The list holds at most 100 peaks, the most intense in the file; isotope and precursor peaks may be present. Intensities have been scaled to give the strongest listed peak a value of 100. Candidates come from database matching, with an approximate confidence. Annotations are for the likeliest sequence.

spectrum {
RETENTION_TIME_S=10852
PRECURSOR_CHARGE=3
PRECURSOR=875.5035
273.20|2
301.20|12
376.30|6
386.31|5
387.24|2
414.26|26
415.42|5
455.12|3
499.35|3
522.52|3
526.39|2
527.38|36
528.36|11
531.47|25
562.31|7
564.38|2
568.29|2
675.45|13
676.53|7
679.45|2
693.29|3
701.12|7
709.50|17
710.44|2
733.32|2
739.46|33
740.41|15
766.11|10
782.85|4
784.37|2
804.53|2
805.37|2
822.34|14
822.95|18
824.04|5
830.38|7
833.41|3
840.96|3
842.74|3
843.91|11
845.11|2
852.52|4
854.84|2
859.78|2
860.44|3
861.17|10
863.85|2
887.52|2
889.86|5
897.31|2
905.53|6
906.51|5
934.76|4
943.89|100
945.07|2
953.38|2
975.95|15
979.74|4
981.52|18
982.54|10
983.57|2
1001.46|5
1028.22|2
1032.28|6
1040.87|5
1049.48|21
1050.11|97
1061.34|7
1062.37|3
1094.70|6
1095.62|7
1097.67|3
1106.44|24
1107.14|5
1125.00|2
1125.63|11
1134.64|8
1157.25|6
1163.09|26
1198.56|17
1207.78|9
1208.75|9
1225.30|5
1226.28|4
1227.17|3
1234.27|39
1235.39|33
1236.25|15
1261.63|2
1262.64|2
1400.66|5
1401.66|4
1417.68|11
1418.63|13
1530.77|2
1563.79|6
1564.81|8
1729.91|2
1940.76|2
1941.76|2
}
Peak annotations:
a(1)+: 273.20
b(1)+: 301.20
y(1)+: 376.30
a(2)+: 386.31
b(2)+: 414.26
b(2)+ M+1: 415.42
a(3)+: 499.35
b(3)+: 527.38
b(3)+ M+1: 528.36
y(7)++: 531.47
y(3)+: 562.31
y(4)+: 675.45
y(4)+ M+1: 676.53
y(11)++: 709.50
b(5)+: 739.46
b(5)+ M+1: 740.41
y(12)++: 766.11
y(5)+: 804.53
y(13)++: 822.95
b(6)+: 852.52
b(14)++: 860.44
y(6)+: 905.53
y(6)+ M+1: 906.51
y(15)++: 943.89
b(16)++: 975.95
b(7)+: 981.52
b(7)+ M+1: 982.54
b(17)++: 1032.28
y(17)++: 1049.48
b(8)+: 1094.70
y(18)++: 1106.44
y(19)++: 1163.09
b(9)+: 1207.78
b(9)+ M+1: 1208.75
y(11)+: 1417.68
y(12)+: 1530.77
b(13)+: 1563.79
Putative peptide: (+229.16)-ALLPDLEILPSGDRTEIGEK(+229.16)
Probability correct: 0.99
Modified residues: a TMT 6/10/11-plex tag on the N-terminus and a TMT 6/10/11-plex tag on K20
Elemental formula: C111[13C]8H200N26[15N]2O37
Error: +1.8 ppm
Explained intensity: 54%
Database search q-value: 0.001
Protein match: Multidrug resistance-associated protein 1 (ABCC1, P33527)
Specificity: one end was not made by the enzyme
Order taken from the database: P4-D5, P10-D13, G18-E19

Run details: Species sampled: Homo sapiens. The sample: run type: fraction series; strain: Jurkat; material: cells; health: T-cell acute lymphoblastic leukemia cell line; time: 4 hours; tmt channels: vehicle (DMSO) x3, ALV1 1 µM, ALV2 1 µM; fraction: 1. Proteolysis: trypsin. For these measurements the instrument was Orbitrap Fusion Lumos and fragmentation was done by CID. Fragment tolerance: 0.5 m/z.